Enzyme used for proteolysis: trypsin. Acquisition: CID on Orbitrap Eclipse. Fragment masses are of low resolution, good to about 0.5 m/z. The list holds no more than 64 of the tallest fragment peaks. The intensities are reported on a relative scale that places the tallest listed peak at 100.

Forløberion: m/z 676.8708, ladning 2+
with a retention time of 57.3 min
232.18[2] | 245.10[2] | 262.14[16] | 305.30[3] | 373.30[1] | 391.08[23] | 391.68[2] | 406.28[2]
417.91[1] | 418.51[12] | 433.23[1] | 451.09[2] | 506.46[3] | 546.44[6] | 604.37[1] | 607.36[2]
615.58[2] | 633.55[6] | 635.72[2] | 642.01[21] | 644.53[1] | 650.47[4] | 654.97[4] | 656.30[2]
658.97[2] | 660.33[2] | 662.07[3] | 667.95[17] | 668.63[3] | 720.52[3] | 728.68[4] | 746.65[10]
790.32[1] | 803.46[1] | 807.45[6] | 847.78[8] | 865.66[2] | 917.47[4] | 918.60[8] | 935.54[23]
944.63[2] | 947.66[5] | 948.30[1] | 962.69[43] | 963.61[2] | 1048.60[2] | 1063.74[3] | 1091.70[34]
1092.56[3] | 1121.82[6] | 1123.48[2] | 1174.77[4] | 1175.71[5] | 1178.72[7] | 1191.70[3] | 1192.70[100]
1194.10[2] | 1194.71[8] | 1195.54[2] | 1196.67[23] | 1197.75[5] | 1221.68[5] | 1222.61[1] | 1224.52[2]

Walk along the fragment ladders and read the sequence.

The 2+ precursor ion, m/z 676.8708, has neutral mass 1351.727 Da.

From a start of water plus a proton (19.018), the y ions read from the C-terminal end:
y2 262.14: +243.12 = possibly D + Q, or E + N, or G + W, or R + S
y3 391.08: +128.94 = E
y4 506.46: +115.38 = D
y6 720.52: +214.06 = possibly D + V, or L/I + T
y7 807.45: +86.93 = S
y8 935.54: +128.09 = Q
MH+ - last y ion: 417.19 = L/I with the terminal +304.21

With a proton (1.007) as the starting point, the b ladder from the N-terminus reads:
b1 418.51: +417.50 = L/I with the terminal +304.21
b2 546.44: +127.93 = Q
b3 633.55: +87.11 = S
b4 746.65: +113.10 = L/I
b5 847.78: +101.13 = T
b6 962.69: +114.91 = D
b7 1091.70: +129.01 = E
b8 1178.72: +87.02 = S
Gap from the last b ion to MH+ - H2O: 156.00 = R

The matching sequence is [+304.2071]-IQSITDESR, which has a calculated mass of 1351.727 Da. Caveat: nothing in these steps tells L from I.

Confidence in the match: 0.99
Explained peaks:
262.14 → y2
391.08 → y3
418.51 → b1
506.46 → y4
546.44 → b2
615.58 → b3-H2O
633.55 → b3
667.95 → prec-H2O++
720.52 → y6
728.68 → b4-H2O
746.65 → b4
807.45 → y7
847.78 → b5
917.47 → y8-H2O
918.60 → y8-NH3
935.54 → y8
962.69 → b6
963.61 → b6 iso1
1063.74 → a7
1091.70 → b7
1092.56 → b7 iso1
1178.72 → b8